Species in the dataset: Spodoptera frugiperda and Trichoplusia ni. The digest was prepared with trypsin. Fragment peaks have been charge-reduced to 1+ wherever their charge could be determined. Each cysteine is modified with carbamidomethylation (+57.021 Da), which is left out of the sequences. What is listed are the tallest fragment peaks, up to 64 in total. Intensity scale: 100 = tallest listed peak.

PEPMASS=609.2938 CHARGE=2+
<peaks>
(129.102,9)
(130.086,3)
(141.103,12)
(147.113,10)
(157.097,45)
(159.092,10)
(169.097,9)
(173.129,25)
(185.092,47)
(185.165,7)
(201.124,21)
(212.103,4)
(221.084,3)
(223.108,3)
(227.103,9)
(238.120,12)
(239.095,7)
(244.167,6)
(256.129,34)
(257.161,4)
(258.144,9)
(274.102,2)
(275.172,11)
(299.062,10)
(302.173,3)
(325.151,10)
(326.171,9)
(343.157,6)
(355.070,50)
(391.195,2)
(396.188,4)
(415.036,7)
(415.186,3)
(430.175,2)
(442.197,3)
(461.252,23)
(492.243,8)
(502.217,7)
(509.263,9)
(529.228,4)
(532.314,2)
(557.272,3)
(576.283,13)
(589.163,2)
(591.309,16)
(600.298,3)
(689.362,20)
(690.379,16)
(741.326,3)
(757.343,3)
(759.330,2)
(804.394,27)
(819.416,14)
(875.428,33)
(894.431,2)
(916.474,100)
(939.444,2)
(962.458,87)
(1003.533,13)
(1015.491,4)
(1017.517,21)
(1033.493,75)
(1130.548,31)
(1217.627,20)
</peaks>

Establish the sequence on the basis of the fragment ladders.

With m/z 609.2938 and charge 2+, the precursor has a neutral mass of 1216.573 Da.

y ions in order from the C-terminus, measured from water plus a proton (19.018):
y1 147.113: +128.095 = K
y2 275.172: +128.059 = Q
y3 461.252: +186.080 = W
y4 576.283: +115.031 = D
y5 689.362: +113.079 = L/I
y6 804.394: +115.032 = D
y7 875.428: +71.034 = A
y8 962.458: +87.030 = S
y9 1033.493: +71.035 = A
y10 1130.548: +97.055 = P
End of the y ladder to MH+: 87.03 = S

In the b series, reading runs from the N-terminus and begins at a proton (1.007):
b2 185.092: +184.085 = possibly P + S
b3 256.129: +71.037 = A
b ion 529.228: +273.099 = possibly C(+57.02) + L/I, or S + W
b ion 757.343: +228.115 = possibly D + L/I, or E + V
From the final b ion to the full peptide (MH+, water subtracted): 442.23 = an open gap

The match is SPASADIDWQK (calculated mass 1216.572 Da). The masses do not tell L from I, so that choice is not read from the ladders.

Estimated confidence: confident, 99%
Peak annotations: y1-H2O 129.102, y1-NH3 130.086, internal PA-CO 141.103, y1 147.113, a2 157.097, immonium W 159.092, internal PA 169.097, b2 185.092, b3-H2O 238.120, b3 256.129, y2-H2O 257.161, y2-NH3 258.144, internal SAD 274.102, y2 275.172, b4-H2O 325.151, b5-H2O 396.188, internal ADID 415.186, internal DWQ 430.175, internal PASAD 442.197, y3 461.252, b6 529.228, y4 576.283, y5 689.362, b8 757.343, y6 804.394, y7 875.428, y8 962.458, y9-H2O 1015.491, y9 1033.493, y10 1130.548